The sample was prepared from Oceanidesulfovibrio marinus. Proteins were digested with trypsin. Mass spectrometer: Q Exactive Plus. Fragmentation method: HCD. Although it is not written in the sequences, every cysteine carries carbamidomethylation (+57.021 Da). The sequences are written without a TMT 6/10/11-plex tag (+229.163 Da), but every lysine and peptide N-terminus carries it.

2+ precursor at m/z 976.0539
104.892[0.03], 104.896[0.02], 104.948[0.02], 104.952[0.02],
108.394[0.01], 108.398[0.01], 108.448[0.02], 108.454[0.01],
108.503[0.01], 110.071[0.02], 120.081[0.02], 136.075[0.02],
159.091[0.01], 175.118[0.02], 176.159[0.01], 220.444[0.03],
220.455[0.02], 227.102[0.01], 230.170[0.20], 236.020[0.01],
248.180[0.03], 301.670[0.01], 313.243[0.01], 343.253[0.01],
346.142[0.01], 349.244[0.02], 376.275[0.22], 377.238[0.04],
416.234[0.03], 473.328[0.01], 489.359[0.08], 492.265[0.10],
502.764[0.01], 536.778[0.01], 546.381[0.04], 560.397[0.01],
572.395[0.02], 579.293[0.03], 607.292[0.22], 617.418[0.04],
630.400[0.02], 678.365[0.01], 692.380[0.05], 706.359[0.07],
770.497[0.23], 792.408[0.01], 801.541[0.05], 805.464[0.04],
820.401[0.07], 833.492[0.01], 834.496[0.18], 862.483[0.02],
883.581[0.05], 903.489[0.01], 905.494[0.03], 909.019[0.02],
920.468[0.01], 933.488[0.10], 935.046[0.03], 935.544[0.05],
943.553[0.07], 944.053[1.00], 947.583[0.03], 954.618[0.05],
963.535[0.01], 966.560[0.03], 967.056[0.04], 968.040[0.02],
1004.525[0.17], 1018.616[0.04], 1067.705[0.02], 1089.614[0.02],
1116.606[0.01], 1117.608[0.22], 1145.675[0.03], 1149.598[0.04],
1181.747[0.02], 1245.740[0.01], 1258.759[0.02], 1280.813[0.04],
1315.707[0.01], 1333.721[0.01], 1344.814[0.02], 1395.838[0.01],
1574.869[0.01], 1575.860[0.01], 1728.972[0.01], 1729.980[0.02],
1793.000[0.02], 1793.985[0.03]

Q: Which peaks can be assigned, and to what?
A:
376.275 → y1
489.359 → y2
834.496 → y5
947.583 → y6
1018.616 → y7
1245.740 → y9
1344.814 → y10
1574.869 → y12
377.238 → b1
492.265 → b2
607.292 → b3
706.359 → b4
820.401 → b5
933.488 → b6
1004.525 → b7
1117.608 → b8
1315.707 → b10
572.395 → y3-CH4SO
770.497 → y5-CH4SO
883.581 → y6-CH4SO
954.618 → y7-CH4SO
1067.705 → y8-CH4SO
1181.747 → y9-CH4SO
1280.813 → y10-CH4SO
1395.838 → y11-CH4SO
349.244 → a1
579.293 → a3
678.365 → a4
792.408 → a5
905.494 → a6
1089.614 → a8
944.053 → prec-CH4SO(2+)
967.056 → prec-H2O(2+)
346.142 → int(PTM[Oxidation])
120.081 → F immonium
230.170 → intact tag
1575.860 → y12 iso1

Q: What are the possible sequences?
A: FDDVNLALPTM[Oxidation]LK
ID confidence: near certain
Probable co-eluting peptide: GEYLLGTADALGALK/2 at m/z 975.57, with b2 416.234, y3 560.397, y4 617.418, b4 692.380, y6 801.541, b5 805.464, b6 862.483, b7 963.535, y10 1145.675, b9 1149.598, y11 1258.759, b11 1333.721